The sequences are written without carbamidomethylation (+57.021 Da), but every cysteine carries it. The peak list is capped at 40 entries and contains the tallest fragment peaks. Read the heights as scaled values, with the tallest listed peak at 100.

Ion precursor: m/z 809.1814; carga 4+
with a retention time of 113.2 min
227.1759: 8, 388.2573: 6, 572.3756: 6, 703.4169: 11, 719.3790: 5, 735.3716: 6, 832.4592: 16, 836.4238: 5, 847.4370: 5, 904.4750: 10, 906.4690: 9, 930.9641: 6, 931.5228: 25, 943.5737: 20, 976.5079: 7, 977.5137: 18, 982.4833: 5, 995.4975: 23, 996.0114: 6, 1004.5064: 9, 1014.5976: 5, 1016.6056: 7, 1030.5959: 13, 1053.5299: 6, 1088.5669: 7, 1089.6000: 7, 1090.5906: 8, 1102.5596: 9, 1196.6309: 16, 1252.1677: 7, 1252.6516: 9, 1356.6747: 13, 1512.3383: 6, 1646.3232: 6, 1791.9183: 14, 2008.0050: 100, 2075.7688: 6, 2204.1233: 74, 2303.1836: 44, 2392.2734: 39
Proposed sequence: AQMIGVREETLAQHGAVSEPVVVEMAIGALK
ID confidence: strong, 90%
Chemical formula: C140H237N39O44S2; Explained intensity: 60%; Bonds covered: 8 of 30; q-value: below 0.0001; Observed mass: 3232.696 Da; Residues the ladder does not order: A1-V17, S18-E19, P20-V21, A26-I27, G28-K31
Peak annotations:
388.2573 y4
572.3756 y6
703.4169 y7
832.4592 y8
931.5228 y9
1030.5959 y10
1791.9183 b17
2008.0050 b19
1004.5064 b19++
2204.1233 b21
1102.5596 b21++
735.3716 b21+++
2303.1836 b22
930.9641 b18-H2O++
995.4975 b19-H2O++

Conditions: Source species: Salmonella enterica subsp. enterica serovar Typhimurium str. 14028S. Experimental condition: strain: 14028s (NCTC 12023); genotype: wild type; material: whole cell lysate; treatment: growth temperature 20 °C; medium: LB medium. Proteolysis was carried out with trypsin. For these measurements the instrument was Q Exactive.